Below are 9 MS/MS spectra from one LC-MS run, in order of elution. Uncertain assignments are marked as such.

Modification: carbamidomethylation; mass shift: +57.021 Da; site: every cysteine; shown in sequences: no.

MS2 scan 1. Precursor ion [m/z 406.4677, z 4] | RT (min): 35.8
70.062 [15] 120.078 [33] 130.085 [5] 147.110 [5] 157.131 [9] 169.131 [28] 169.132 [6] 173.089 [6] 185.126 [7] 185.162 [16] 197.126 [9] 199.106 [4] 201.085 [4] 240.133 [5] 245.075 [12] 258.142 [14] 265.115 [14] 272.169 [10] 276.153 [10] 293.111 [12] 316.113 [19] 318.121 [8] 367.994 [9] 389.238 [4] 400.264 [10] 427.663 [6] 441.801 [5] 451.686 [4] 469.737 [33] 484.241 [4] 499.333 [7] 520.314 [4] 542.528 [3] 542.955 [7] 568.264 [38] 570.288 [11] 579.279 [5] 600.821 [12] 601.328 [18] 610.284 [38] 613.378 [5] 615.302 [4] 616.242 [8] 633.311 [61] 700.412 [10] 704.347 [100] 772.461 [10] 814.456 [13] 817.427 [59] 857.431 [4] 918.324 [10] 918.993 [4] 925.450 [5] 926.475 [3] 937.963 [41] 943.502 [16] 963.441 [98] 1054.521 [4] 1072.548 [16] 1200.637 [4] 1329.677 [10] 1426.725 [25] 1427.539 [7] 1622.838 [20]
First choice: PVPEKEENSNVKPR
How sure: 0.99
Elemental formula: C69H115N21O24; Error: -0.4 ppm; Share of listed intensity explained: 16%; Bond coverage: 11 of 13; Stretches of unproven order: P1-V2, P13-R14
Fragment matches:
| m/z | ion |
|---|---|
| 169.132 | a(2)+ |
| 197.126 | b(2)+ |
| 272.169 | y(2)+ |
| 400.264 | y(3)+ |
| 499.333 | y(4)+ |
| 600.821 | y(10)++ |
| 613.378 | y(5)+ |
| 700.412 | y(6)+ |
| 814.456 | y(7)+ |
| 926.475 | y(8)-NH3+ |
| 943.502 | y(8)+ |
| 1054.521 | y(9)-H2O+ |
| 1072.548 | y(9)+ |
| 1200.637 | y(10)+ |
| 1329.677 | y(11)+ |
| 1426.725 | y(12)+ |

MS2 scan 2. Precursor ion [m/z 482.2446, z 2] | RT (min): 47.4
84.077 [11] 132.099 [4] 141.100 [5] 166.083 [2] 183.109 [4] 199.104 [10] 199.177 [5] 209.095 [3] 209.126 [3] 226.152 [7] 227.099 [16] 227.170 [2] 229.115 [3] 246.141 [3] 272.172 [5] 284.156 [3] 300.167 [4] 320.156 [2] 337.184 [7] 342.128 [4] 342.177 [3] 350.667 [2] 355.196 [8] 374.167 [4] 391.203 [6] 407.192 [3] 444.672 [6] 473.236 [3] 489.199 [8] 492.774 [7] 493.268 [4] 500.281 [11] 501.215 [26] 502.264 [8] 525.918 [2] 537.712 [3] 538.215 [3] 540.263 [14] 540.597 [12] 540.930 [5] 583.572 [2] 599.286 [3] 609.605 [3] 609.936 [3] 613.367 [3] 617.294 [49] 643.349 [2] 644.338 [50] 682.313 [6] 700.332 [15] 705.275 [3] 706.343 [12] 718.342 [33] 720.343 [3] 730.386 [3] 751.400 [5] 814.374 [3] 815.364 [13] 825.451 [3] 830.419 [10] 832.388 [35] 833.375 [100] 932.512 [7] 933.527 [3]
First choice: KPEFDTNL
How sure: 0.98
Elemental formula: C43H66N10O15; Error: +3.9 ppm; Share of listed intensity explained: 34%; Bond coverage: 6 of 7; Stretches of unproven order: K1-P2
Fragment matches:
| m/z | ion |
|---|---|
| 209.126 | b(2)-NH3+ |
| 226.152 | b(2)+ |
| 229.115 | y(2)-NH3+ |
| 246.141 | y(2)+ |
| 337.184 | b(3)-H2O+ |
| 350.667 | b(6)-H2O++ |
| 355.196 | b(3)+ |
| 374.167 | int. PEF |
| 473.236 | parent-H2O++ |
| 489.199 | int. PEFD |
| 502.264 | b(4)+ |
| 599.286 | b(5)-H2O+ |
| 617.294 | b(5)+ |
| 700.332 | b(6)-H2O+ |
| 718.342 | b(6)+ |
| 814.374 | b(7)-H2O+ |
| 815.364 | b(7)-NH3+ |
| 832.388 | b(7)+ |

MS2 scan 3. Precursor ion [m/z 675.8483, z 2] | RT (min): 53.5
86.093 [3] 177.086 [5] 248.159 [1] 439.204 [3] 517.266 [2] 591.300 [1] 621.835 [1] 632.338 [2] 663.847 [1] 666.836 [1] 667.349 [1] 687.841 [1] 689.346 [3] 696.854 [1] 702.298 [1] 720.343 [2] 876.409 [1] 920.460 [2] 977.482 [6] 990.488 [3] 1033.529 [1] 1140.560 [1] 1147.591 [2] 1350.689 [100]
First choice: LPVELDHDAAISA
How sure: 0.70
Not ruled out: something unlisted (prob. 0.30)
Fragment matches:
| m/z | ion |
|---|---|
| 177.086 | y(2)+ |
| 666.836 | parent-H2O++ |
| 990.488 | b(9)+ |
| 1140.560 | y(11)+ |
| 1350.689 | parent+ |

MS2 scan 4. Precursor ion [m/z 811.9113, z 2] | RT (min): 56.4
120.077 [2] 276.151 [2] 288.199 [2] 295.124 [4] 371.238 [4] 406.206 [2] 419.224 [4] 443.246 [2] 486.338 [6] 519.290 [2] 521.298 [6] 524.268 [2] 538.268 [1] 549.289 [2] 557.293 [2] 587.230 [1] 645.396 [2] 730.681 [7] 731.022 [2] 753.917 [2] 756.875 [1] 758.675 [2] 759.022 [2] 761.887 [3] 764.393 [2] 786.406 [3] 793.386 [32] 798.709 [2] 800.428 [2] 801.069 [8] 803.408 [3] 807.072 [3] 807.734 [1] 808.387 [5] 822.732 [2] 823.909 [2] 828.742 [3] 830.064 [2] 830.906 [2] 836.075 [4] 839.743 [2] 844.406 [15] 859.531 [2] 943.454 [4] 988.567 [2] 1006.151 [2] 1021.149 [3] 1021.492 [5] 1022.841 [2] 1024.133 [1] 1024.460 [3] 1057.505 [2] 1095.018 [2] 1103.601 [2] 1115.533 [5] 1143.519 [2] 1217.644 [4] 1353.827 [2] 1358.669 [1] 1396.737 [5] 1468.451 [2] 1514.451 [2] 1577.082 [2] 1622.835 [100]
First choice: ELYNDETLLIQSGK
How sure: 0.85
Not ruled out: something unlisted (prob. 0.15)
Elemental formula: C71H115N17O26; Error: -7.3 ppm; Share of listed intensity explained: 38%; Bond coverage: 6 of 13; Stretches of unproven order: E1-Y3, T7-L8, Q11-K14
Fragment matches:
| m/z | ion |
|---|---|
| 419.224 | y(4)+ |
| 645.396 | y(6)+ |
| 803.408 | parent-NH3++ |
| 859.531 | y(8)+ |
| 988.567 | y(9)+ |
| 1103.601 | y(10)+ |
| 1217.644 | y(11)+ |
| 1622.835 | parent+ |

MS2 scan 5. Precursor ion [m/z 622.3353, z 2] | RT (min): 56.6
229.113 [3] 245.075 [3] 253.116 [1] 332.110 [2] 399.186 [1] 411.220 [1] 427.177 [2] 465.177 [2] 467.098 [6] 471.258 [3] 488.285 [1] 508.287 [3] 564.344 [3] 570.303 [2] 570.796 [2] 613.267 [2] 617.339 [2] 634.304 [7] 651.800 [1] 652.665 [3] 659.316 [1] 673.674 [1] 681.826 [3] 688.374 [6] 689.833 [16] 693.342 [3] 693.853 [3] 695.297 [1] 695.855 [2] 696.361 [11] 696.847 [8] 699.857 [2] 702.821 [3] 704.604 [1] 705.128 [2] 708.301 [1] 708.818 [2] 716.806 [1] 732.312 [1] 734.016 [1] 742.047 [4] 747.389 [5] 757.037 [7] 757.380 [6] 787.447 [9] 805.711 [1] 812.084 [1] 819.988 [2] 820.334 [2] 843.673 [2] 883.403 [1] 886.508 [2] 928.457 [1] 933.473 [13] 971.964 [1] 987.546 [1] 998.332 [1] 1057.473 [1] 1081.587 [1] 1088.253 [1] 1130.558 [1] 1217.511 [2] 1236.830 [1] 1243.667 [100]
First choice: LDEVVAEANRK
How sure: 0.90
Elemental formula: C52H90N16O19; Error: -0.6 ppm; Share of listed intensity explained: 44%; Bond coverage: 7 of 10; Stretches of unproven order: A8-K11
Fragment matches:
| m/z | ion |
|---|---|
| 488.285 | y(4)+ |
| 508.287 | y(9)++ |
| 617.339 | y(5)+ |
| 688.374 | y(6)+ |
| 787.447 | y(7)+ |
| 886.508 | y(8)+ |
| 1130.558 | y(10)+ |
| 1243.667 | parent+ |

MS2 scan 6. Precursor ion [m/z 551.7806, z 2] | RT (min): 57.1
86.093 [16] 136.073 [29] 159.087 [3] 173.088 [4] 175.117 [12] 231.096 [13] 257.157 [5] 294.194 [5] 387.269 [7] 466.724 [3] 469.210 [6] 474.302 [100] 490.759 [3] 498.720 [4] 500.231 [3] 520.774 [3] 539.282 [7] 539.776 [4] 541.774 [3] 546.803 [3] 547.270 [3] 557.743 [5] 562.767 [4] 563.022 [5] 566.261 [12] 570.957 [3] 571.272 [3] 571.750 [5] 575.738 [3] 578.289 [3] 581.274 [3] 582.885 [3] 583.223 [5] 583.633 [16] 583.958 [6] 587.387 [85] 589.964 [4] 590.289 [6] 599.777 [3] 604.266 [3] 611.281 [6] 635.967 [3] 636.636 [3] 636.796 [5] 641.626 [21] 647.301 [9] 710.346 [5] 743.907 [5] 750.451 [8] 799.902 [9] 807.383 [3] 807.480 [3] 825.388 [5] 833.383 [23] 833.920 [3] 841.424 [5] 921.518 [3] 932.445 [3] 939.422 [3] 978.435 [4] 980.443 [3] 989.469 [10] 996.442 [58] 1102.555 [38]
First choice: LGVWDDIER
How sure: 0.80
Not ruled out: something unlisted (prob. 0.20)
Fragment matches:
| m/z | ion |
|---|---|
| 175.117 | y(1)+ |
| 466.724 | y(7)++ |
| 647.301 | y(5)+ |
| 833.383 | y(6)+ |
| 932.445 | y(7)+ |
| 989.469 | y(8)+ |
| 1102.555 | parent+ |

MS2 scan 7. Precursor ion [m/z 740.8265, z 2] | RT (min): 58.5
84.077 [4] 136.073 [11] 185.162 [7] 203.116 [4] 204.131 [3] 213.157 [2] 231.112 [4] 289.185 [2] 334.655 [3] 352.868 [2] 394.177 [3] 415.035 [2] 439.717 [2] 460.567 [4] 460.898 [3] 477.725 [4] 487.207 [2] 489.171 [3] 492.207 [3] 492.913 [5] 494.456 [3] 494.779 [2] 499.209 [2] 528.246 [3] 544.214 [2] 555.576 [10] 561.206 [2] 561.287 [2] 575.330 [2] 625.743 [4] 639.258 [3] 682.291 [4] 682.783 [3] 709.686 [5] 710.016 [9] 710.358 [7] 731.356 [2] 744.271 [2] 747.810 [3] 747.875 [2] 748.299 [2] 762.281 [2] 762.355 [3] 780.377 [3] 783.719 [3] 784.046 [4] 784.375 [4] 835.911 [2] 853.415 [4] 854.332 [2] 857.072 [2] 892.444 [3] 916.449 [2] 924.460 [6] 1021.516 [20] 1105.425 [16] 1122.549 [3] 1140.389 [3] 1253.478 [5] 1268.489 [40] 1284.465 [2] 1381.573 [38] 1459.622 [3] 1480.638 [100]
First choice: no confident match

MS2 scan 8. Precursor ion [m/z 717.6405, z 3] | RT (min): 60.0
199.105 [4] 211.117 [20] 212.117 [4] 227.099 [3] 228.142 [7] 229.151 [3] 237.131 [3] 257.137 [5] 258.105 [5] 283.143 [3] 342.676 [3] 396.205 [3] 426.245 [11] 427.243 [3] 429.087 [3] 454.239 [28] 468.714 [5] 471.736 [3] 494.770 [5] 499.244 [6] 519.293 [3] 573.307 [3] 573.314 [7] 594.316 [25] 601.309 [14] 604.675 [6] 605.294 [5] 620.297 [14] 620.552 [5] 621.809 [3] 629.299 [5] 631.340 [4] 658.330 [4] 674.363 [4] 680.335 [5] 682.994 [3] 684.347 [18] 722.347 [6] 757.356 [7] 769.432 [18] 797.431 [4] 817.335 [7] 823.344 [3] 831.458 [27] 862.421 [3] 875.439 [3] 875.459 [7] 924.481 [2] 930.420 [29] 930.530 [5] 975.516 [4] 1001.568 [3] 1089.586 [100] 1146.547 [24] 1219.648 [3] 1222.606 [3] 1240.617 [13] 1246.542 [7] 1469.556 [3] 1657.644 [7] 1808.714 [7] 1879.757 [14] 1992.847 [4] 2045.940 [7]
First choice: SAIAGETYEYSQMYPGFAK plus a potassium ion in place of a proton (+37.956 Da), site not determined
How sure: 0.40
Not ruled out: something unlisted (prob. 0.60)
Fragment matches:
| m/z | ion |
|---|---|
| 519.293 | y(5)+ |
| 1469.556 | b(13)+ |
| 1808.714 | y(15)+ |
| 1879.757 | y(16)+ |
| 1992.847 | y(17)+ |

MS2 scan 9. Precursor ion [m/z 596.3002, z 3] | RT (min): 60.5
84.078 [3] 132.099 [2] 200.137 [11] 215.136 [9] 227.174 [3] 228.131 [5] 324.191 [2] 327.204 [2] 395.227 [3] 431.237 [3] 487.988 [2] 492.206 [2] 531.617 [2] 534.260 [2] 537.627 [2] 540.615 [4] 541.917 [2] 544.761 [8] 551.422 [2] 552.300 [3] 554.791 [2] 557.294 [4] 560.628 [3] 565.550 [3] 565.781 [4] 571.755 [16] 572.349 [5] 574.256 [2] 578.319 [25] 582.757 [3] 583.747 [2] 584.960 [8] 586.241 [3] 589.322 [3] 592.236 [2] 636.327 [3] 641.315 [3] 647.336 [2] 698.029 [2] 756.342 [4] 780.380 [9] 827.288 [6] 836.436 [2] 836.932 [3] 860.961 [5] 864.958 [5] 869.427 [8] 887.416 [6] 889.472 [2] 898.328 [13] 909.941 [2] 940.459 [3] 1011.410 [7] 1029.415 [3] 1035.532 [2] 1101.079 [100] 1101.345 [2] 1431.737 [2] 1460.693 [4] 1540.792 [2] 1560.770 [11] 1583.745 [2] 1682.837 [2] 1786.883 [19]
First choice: NIVLNDQVLEEYSTK with a sodium ion in place of a proton (+21.982 Da); the site is not settled
How sure: 0.40
Not ruled out: something unlisted (prob. 0.60)
Fragment matches:
| m/z | ion |
|---|---|
| 200.137 | a(2)+ |
| 327.204 | b(3)+ |
| 756.342 | y(6)+ |
| 780.380 | y(13)++ |
| 836.932 | y(14)++ |
| 869.427 | y(7)+ |
| 1460.693 | y(12)+ |
| 1786.883 | parent+ |

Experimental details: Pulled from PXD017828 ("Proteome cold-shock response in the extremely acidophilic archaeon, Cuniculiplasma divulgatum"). Source species: Cuniculiplasma divulgatum. Conditions of this sample: strain: S5 (JCM 30642T); material: cells; medium: modified DSMZ medium 88. Proteins were subjected to digestion with trypsin.